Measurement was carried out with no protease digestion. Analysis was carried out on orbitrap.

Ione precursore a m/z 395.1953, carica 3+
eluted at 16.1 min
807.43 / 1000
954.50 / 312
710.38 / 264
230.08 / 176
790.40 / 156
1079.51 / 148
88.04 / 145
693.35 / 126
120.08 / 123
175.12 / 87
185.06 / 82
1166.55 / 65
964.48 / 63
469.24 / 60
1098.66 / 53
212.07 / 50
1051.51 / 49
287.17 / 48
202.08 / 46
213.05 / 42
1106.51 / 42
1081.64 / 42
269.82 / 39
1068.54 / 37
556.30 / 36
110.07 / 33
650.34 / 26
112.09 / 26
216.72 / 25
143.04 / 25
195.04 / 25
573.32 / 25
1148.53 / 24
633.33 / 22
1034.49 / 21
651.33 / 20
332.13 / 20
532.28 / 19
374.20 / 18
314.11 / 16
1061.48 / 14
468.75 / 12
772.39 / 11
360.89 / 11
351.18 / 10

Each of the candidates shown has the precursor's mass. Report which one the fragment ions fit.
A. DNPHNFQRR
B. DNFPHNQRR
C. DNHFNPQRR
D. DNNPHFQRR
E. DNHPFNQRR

Result: B, DNFPHNQRR. For the b and y ions, the match counts are 4 for A, 8 for B, 4 for C, 4 for D and 6 for E.

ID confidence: 0.99
Peak assignments:
mz,ion
807.43,y6
954.50,y7
710.38,y5
230.08,b2
790.40,y6-NH3
88.04,a1
693.35,y5-NH3
120.08,Imm-F
175.12,y1
469.24,y7-NH3++
212.07,b2-H2O
1051.51,y8-NH3
287.17,y4++
202.08,a2
213.05,b2-NH3
269.82,y6+++
1068.54,y8
556.30,y4-NH3
110.07,Imm-H
112.09,Imm-R-NH3
573.32,y4
633.33,int PHNQR